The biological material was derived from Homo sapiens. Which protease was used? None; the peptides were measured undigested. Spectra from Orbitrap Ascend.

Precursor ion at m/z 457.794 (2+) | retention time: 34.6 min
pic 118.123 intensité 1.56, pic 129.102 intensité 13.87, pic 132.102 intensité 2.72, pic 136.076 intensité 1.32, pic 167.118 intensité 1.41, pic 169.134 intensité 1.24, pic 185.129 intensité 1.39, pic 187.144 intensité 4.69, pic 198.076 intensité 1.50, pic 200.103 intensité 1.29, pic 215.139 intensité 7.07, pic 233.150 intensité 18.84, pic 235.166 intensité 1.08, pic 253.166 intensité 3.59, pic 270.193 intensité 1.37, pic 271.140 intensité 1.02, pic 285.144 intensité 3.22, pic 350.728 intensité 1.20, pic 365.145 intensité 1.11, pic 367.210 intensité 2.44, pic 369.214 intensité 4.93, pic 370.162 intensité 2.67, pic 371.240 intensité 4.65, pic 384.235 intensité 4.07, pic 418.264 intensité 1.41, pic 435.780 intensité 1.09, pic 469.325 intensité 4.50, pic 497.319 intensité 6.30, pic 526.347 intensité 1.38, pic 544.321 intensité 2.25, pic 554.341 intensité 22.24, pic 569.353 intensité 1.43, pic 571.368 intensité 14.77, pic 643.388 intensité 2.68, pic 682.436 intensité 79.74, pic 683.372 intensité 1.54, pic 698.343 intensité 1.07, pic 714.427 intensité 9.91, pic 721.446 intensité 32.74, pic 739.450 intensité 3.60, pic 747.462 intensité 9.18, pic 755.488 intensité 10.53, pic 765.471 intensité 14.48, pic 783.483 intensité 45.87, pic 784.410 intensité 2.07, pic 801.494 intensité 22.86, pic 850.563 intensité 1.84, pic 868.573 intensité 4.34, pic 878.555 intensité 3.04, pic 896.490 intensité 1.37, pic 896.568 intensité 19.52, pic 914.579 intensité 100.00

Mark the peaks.
132.102 -> y1, 233.150 -> y2, 418.264 -> y4, 801.494 -> y7, 270.193 -> b2, 384.235 -> b3, 497.319 -> b4, 554.341 -> b5, 682.436 -> b6, 783.483 -> b7, 215.139 -> y2-H2O, 253.166 -> b2-NH3, 367.210 -> b3-NH3, 765.471 -> b7-H2O, 469.325 -> a4, 526.347 -> a5, 755.488 -> a7, 914.579 -> p

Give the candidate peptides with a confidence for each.
IRNIGKTL
Assignment confidence: 0.98

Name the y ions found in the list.
y1, y2, y4 and y7.

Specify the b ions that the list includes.
b2, b3, b4, b5, b6 and b7.